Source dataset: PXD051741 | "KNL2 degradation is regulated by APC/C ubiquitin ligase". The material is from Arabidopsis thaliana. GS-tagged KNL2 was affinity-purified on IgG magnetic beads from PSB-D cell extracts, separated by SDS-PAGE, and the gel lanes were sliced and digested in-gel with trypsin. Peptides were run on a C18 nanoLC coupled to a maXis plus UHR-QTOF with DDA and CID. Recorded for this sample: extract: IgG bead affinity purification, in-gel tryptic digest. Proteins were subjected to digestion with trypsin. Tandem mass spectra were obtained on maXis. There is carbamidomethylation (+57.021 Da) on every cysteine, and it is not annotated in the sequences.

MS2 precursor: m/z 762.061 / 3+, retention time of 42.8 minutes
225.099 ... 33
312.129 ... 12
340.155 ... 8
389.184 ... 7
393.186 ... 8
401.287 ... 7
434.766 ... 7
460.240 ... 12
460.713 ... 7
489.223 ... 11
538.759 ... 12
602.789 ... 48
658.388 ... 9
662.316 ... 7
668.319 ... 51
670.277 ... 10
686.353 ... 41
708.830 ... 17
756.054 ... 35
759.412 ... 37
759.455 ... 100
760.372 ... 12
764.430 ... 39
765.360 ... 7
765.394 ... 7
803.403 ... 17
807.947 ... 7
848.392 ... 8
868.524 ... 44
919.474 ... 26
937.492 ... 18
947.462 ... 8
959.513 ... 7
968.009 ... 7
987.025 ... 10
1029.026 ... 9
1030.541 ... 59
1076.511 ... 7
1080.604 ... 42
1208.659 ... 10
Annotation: b2 at 225.099; b3 at 312.129; b4-H2O at 393.186; y3 at 401.287; y8^2+ at 434.766; b9^2+ at 460.713; b10^2+ at 489.223; b11^2+ at 538.759; b12^2+ at 602.789; y6 at 658.388; b7 at 670.277; b14^2+ at 708.830; prec-H2O^3+ at 756.054; y15^2+ at 807.947; y8 at 868.524; y18^2+ at 937.492; y19^2+ at 987.025; y20^2+ at 1030.541; b11 at 1076.511; y10 at 1080.604; y11 at 1208.659
Peptide call: SHSVSGDLHGVQPDPIAADILR
Confidence in the match: 0.99
Calculated mass: 2283.1608 Da | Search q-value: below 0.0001 | Source protein: AMP deaminase (AMPD, O80452) | Protein positions: 201-222 | Organism: Arabidopsis thaliana